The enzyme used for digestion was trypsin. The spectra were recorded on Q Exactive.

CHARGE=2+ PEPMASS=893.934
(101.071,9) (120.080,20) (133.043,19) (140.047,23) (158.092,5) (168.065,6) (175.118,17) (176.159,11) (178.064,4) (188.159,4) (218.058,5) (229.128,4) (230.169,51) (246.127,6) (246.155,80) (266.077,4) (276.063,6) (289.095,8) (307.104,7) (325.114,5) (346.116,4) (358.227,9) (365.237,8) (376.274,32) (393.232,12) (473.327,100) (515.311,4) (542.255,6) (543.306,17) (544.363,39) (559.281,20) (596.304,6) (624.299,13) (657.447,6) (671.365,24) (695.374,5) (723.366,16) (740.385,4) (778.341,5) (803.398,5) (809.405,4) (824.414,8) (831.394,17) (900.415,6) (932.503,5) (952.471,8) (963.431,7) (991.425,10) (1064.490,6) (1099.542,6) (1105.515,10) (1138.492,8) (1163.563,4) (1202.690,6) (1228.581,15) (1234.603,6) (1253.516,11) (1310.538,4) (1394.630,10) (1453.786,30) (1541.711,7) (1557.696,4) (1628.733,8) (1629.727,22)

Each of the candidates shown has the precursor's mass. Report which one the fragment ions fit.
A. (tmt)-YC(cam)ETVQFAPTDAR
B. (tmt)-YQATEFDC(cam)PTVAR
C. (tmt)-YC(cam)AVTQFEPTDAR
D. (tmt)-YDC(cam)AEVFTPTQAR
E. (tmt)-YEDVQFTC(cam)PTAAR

C
Number of matched b and y ions: 8 for A, 5 for B, 15 for C, 5 for D and 5 for E.

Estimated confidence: 99%
Fragment assignments:
y1 +R	175.118
y2 +A	246.155
y5 +PTD	559.281
y9	1064.490
y10 +V	1163.563
y11 +A	1234.603
y12 +C(cam)	1394.630
b1 +(tmt)-Y	393.232
b3 +C(cam)A	624.299
b4 +V	723.366
b5 +T	824.414
b6 +Q	952.471
b7 +F	1099.542
b8 +E	1228.581
b11 +PTD	1541.711
y1-17	158.092
y2-17	229.128
y5-17	542.255
a1	365.237
a3	596.304
a4	695.374
immonium Q	101.071
immonium F	120.080
immonium C(cam)	133.043
tag ion	230.169